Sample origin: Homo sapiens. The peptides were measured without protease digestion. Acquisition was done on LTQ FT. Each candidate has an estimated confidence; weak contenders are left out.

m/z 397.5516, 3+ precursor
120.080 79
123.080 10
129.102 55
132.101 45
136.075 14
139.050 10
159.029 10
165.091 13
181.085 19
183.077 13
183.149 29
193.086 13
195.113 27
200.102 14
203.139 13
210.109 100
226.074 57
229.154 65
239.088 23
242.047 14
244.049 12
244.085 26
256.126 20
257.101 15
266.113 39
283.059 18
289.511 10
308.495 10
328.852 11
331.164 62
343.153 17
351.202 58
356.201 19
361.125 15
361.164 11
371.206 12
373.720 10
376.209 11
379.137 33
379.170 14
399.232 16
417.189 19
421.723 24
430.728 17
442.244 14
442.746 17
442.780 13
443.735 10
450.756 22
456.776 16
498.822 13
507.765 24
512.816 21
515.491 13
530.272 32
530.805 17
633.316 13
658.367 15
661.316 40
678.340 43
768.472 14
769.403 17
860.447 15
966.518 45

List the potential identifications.
MERIMKAQAL (prob. 99%)

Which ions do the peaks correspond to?
y1 132.101; y2 203.139; b5++ 331.164; b3 417.189; b7-H2O++ 421.723; b7++ 430.728; b4 530.272; a5 633.316; b5 661.316; b7 860.447

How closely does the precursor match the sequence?
Calculation gives m/z 397.5510, hence an error of +1.5 ppm.

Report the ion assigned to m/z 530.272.
The signal at m/z 530.272 corresponds to b4, namely the first 4 residues (MERI), charge 1+.

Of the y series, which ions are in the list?
y1 and y2.

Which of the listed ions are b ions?
b3, b4, b5 and b7.